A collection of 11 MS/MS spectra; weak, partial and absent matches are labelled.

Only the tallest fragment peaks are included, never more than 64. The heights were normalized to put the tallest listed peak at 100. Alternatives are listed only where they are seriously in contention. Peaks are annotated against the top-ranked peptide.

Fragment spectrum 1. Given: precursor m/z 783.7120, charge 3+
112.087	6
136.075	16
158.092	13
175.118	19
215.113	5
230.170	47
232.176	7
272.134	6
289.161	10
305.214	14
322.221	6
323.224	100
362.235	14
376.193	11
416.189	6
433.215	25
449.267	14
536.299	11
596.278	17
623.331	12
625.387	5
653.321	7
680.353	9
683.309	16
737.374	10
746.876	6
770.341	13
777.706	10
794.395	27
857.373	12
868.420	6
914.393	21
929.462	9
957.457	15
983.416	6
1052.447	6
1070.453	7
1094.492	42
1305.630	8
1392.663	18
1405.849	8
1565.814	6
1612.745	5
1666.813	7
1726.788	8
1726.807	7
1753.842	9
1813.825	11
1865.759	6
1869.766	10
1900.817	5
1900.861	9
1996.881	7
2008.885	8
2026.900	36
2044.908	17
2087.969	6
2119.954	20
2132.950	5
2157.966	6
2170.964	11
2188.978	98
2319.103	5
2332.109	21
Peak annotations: -
Match: no peptide assigned
Neutral mass: 2348.114 Da

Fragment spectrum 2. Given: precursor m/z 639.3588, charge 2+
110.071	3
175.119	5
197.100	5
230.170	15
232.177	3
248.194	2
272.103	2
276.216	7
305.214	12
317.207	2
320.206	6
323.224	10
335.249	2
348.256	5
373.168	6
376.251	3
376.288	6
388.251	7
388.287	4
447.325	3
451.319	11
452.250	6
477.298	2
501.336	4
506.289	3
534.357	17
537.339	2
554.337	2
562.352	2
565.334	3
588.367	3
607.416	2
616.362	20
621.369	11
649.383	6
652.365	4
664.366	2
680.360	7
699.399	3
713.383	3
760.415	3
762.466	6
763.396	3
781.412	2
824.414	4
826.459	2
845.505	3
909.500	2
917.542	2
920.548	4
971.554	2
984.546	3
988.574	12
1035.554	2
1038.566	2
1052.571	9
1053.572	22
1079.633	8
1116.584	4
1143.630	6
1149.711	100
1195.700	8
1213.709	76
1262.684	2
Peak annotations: -
Match: no peptide assigned
Neutral mass: 1276.703 Da

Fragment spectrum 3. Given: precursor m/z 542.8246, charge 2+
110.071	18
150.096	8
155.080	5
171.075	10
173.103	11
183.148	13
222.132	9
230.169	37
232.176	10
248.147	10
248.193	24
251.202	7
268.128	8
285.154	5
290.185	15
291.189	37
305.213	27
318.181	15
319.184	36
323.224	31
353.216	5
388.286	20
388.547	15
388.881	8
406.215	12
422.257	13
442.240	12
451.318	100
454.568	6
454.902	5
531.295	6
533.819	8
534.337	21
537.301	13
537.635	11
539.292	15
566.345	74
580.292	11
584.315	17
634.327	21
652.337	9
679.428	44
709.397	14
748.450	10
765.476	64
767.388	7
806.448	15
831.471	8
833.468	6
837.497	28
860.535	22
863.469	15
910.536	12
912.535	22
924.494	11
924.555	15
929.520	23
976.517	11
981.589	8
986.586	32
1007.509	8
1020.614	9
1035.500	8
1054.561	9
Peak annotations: -
Match: unidentified
Neutral mass: 1083.635 Da

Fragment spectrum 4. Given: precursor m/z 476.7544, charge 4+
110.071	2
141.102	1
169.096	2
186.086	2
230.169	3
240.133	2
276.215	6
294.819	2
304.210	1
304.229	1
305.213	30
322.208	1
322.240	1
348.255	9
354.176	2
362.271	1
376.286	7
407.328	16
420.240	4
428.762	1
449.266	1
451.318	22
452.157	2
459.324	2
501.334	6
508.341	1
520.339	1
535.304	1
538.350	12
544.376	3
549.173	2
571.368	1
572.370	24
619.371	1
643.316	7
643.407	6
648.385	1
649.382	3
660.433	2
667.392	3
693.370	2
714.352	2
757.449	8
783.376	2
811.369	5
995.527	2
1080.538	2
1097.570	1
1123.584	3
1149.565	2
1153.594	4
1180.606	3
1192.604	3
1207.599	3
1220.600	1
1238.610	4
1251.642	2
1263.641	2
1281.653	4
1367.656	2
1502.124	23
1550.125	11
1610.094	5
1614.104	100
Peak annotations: -
Match: none found
Neutral mass: 1902.988 Da

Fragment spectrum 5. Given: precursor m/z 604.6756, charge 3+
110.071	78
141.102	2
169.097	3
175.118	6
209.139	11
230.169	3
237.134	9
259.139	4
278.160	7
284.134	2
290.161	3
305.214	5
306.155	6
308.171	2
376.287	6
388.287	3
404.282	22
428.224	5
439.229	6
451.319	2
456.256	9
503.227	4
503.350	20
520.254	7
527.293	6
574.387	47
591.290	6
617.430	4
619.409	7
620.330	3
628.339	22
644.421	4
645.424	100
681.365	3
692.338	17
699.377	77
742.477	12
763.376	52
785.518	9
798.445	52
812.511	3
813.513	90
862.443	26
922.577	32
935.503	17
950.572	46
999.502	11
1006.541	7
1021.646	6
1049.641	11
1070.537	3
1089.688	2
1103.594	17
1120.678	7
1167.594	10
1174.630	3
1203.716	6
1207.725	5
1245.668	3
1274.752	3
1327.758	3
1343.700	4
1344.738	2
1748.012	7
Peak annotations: -
Match: unknown
Neutral mass: 1811.005 Da

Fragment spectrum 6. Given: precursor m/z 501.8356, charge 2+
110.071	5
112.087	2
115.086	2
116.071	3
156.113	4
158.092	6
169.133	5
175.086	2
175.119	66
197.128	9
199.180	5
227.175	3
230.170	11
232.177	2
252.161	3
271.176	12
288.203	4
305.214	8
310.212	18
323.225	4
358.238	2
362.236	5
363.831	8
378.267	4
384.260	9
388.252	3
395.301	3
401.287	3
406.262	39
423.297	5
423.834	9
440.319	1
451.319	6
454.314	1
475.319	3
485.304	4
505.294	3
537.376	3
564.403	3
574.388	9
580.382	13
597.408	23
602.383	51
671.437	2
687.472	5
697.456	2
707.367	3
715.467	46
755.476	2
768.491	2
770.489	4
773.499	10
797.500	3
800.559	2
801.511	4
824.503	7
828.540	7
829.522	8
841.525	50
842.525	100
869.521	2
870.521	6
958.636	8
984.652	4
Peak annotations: -
Match: not identified
Neutral mass: 1001.657 Da

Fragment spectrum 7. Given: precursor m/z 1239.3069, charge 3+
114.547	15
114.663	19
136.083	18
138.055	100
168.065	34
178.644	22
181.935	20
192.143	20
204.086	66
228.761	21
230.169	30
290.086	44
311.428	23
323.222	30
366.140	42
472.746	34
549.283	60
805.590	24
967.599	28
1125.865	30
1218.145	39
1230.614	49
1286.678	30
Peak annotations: -
Match: none found
Neutral mass: 3714.899 Da

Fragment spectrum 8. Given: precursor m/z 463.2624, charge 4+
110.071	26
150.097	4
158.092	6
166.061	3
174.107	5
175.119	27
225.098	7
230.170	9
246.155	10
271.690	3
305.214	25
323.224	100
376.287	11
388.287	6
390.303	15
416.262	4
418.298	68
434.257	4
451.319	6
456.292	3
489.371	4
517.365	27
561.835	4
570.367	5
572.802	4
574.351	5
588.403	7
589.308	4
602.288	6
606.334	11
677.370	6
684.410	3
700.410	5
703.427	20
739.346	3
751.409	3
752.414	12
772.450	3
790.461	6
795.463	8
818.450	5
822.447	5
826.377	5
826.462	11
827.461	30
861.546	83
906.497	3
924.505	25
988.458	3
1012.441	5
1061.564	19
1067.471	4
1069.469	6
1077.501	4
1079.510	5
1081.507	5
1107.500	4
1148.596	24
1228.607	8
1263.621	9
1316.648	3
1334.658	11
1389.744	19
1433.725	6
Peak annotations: -
Match: unassigned
Neutral mass: 1849.020 Da

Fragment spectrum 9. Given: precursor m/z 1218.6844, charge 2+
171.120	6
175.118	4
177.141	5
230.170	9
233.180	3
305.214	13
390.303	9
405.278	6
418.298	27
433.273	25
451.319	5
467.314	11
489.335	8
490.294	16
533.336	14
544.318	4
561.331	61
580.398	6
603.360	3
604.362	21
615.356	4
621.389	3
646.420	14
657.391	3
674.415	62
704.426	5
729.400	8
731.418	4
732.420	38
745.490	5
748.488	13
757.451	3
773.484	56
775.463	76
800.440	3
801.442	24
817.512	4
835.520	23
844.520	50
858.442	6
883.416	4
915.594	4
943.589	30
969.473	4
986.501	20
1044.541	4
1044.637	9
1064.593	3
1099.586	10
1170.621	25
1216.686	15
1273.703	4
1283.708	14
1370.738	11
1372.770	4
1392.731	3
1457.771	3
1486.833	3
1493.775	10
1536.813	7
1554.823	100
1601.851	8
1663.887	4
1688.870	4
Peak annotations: -
Match: none found
Neutral mass: 2435.354 Da

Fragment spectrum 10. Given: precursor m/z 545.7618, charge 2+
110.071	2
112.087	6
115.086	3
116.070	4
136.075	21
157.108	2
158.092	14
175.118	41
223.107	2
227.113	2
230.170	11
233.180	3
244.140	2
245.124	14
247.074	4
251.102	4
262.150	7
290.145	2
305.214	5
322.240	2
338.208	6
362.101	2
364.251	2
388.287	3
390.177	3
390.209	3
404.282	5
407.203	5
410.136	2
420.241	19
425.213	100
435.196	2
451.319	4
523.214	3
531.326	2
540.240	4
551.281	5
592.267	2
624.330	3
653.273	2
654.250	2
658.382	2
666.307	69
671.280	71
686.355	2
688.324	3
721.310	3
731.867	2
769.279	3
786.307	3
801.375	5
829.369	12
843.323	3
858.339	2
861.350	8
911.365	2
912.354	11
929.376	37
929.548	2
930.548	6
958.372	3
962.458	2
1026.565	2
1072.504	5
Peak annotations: -
Match: no confident match
Neutral mass: 1089.509 Da

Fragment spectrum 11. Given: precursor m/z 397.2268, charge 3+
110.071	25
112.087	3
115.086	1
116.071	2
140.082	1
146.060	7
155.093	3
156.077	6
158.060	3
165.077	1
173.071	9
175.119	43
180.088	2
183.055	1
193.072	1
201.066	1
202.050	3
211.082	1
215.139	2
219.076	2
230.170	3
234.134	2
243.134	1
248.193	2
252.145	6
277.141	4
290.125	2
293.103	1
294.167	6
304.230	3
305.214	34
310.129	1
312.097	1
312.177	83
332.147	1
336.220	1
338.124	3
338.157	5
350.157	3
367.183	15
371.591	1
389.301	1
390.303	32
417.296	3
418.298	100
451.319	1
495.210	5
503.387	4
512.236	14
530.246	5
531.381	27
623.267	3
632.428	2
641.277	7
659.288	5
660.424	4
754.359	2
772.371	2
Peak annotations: -
Match: no peptide assigned
Neutral mass: 1188.659 Da

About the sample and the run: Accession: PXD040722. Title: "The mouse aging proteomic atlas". organism=Mus musculus. enzyme=trypsin. The peptides were measured on Orbitrap Fusion Lumos.